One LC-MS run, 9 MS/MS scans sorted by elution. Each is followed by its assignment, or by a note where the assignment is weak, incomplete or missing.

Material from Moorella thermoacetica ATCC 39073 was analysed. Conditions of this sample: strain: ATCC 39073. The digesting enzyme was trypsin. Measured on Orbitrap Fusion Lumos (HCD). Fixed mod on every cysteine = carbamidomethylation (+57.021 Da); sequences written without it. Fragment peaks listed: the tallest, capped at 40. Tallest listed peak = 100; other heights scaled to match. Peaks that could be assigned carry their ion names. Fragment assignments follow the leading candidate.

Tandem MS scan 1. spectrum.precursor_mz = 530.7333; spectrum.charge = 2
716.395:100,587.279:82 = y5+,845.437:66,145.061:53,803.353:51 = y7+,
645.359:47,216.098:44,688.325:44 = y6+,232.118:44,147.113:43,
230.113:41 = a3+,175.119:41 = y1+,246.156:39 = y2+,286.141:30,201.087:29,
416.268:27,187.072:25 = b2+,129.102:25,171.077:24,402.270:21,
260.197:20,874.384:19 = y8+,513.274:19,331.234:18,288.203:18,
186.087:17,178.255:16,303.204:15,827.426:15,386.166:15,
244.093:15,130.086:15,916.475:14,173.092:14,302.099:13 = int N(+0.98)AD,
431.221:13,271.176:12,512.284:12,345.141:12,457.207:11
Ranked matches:
#1 AN(+0.98)ADTPEDAR (prob. 0.98)
Chemical formula: C41H65N13O20
Mass error: +4.9 ppm
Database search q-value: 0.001

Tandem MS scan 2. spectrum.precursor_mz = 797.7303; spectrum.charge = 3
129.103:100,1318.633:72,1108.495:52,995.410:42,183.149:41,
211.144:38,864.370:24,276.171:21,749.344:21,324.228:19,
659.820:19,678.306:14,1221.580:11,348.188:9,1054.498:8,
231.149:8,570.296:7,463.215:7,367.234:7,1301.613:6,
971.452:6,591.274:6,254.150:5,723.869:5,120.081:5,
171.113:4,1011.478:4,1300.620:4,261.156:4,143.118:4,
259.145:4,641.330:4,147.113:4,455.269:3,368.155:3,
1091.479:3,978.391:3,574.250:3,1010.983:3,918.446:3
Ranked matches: unassigned

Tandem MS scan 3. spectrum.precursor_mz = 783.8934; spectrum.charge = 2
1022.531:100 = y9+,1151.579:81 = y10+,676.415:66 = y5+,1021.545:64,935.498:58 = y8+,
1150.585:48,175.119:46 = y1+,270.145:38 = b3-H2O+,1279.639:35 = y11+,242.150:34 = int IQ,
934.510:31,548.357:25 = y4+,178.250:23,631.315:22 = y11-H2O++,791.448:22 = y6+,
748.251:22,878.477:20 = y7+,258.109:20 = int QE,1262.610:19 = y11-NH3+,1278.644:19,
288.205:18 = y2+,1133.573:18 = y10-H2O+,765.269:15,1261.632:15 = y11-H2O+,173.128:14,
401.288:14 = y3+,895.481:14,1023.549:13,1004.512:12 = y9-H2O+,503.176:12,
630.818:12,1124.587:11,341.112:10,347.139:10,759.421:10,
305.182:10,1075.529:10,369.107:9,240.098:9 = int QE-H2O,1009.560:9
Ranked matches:
#1 SSIQESGSN(+0.98)QFLIR (prob. 0.98)
Chemical formula: C66H107N19O25
Mass error: +2.4 ppm
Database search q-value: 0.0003

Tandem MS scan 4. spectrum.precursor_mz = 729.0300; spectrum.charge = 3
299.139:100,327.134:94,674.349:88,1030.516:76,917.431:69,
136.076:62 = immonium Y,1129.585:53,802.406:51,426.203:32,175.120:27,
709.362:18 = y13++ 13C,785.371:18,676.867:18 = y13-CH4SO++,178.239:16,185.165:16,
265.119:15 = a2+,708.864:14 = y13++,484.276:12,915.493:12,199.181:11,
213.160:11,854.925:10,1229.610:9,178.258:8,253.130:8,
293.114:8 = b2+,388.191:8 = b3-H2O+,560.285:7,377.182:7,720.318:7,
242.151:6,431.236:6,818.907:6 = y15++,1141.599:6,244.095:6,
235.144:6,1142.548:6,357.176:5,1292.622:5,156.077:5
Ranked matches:
#1 EYLAAGYPSM(+15.99)LSDRPELGAK as its M+1 isotope (prob. 0.40)
#2 something else (prob. 0.60)

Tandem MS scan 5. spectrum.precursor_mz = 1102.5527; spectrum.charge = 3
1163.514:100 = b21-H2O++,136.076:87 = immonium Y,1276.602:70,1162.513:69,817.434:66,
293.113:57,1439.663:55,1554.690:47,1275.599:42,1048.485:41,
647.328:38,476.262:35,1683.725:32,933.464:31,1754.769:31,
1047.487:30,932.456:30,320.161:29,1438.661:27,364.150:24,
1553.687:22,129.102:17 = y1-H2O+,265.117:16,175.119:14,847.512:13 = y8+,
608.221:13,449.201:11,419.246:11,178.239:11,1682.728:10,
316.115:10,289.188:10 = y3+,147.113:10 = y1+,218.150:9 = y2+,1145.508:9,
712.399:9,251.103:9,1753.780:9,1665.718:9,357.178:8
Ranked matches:
#1 LSVSYVDHNTLQTGFENADDHLFLQGIAAK as its M+2 isotope (prob. 0.55)
#2 something else (prob. 0.45)

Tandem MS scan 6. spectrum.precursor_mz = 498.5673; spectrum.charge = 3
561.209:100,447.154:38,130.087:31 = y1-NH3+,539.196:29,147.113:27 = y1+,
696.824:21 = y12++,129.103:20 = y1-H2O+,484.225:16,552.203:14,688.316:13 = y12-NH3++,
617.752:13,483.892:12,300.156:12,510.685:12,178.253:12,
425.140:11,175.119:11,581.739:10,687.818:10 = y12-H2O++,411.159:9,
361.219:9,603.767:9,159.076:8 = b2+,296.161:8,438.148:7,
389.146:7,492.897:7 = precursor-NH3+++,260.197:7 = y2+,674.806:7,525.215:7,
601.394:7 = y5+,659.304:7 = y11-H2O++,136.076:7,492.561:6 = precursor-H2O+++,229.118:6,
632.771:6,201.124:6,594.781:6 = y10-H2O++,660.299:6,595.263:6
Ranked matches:
#1 TGEFTGFDIDLIK with a calcium ion in place of two protons (+37.947 Da) (unlocalised) (prob. 0.40)
#2 something else (prob. 0.60)

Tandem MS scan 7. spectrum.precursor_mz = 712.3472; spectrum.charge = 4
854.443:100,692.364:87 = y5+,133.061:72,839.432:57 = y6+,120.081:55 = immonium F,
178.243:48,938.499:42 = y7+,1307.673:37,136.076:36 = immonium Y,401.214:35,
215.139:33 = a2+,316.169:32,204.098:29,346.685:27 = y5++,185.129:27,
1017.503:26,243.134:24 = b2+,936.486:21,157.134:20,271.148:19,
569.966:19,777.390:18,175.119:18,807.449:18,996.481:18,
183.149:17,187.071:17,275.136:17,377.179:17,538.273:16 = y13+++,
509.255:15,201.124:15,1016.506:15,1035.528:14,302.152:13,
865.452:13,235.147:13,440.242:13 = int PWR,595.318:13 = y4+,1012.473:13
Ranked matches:
#1 IEESDMYLRPDPDTFVVFPWRPH (prob. 0.90)
Chemical formula: C132H188N32O37S
Mass error: +2.2 ppm
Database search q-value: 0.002

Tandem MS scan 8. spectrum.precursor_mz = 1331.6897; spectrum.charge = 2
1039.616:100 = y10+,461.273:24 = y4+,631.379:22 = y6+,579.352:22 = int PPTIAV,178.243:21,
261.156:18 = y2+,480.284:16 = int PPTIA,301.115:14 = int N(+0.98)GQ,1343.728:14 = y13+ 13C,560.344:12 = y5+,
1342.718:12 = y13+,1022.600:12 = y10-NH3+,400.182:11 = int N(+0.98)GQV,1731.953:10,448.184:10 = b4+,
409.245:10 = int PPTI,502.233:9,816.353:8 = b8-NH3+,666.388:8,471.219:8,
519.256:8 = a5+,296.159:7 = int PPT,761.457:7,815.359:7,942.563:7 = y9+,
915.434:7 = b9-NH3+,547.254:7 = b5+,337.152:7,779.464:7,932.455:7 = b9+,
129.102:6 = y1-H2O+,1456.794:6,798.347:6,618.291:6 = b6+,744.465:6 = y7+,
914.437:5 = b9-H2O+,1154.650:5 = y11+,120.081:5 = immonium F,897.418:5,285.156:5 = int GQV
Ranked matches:
#1 FN(+0.98)GQVANTVFQITSDPPTIAVSINK (prob. 0.90)
Chemical formula: C119H188N30O39
Mass error: -0.1 ppm
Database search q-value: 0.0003

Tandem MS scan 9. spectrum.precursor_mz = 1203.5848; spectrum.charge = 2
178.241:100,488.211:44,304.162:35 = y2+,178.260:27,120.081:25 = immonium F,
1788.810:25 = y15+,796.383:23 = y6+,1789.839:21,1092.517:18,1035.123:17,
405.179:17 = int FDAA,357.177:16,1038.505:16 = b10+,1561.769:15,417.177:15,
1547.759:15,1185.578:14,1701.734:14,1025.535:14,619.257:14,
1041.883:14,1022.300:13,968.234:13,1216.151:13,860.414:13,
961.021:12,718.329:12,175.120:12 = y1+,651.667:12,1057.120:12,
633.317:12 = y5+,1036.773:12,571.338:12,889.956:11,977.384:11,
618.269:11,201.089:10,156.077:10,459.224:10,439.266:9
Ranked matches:
#1 VFDAAISGNYETVLEYTIDER as its M+1 isotope (prob. 0.90)
Chemical formula: C107H161N25O38
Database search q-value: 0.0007